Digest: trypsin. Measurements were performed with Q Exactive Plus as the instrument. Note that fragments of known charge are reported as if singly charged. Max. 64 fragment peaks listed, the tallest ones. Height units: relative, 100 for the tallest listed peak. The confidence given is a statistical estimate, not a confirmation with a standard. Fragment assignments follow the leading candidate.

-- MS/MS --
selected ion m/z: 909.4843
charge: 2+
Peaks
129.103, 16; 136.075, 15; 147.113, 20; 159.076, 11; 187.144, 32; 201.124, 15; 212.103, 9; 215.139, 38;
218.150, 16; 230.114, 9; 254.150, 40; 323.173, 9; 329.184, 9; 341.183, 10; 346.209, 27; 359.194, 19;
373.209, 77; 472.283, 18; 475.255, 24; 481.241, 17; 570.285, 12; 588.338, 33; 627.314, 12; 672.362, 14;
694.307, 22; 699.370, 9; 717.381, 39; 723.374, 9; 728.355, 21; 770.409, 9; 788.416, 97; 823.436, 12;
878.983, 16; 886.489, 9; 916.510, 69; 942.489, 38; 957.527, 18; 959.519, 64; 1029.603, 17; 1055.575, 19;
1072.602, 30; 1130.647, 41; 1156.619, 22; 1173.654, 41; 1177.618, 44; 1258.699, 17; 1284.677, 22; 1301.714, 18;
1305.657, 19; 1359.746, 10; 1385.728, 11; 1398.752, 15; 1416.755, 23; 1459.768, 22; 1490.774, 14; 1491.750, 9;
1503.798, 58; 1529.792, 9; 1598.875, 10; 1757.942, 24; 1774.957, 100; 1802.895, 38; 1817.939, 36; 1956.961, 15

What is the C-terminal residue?
Lysine (K).

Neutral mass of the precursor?
1816.954 Da, from (m/z − 1.00728) × 2.

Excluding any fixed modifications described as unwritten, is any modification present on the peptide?
Nope.

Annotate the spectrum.
147.113 y1 +K | 373.209 y3 +PE | 472.283 y4 +V | 672.362 y6 +AE | 886.489 y8 +TL | 957.527 y9 +A | 1177.618 y11 +GY | 1305.657 y12 +Q | 717.381 y13++ +Q | 1490.774 y14 +G | 215.139 b2 +TL | 129.103 y1-H2O | 187.144 a2 | 136.075 immonium Y

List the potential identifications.
TLLGQQGYATLAEVPEK
How sure: 99%

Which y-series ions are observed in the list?
y1, y3, y4, y6, y8, y9, y11, y12, y13 and y14.

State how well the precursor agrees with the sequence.
By calculation the m/z is 909.4858, which means an error of -1.7 ppm.

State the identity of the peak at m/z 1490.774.
m/z 1490.774 is assigned as y14, that is, the last 14 residues (GQQGYATLAEVPEK), charge 1+.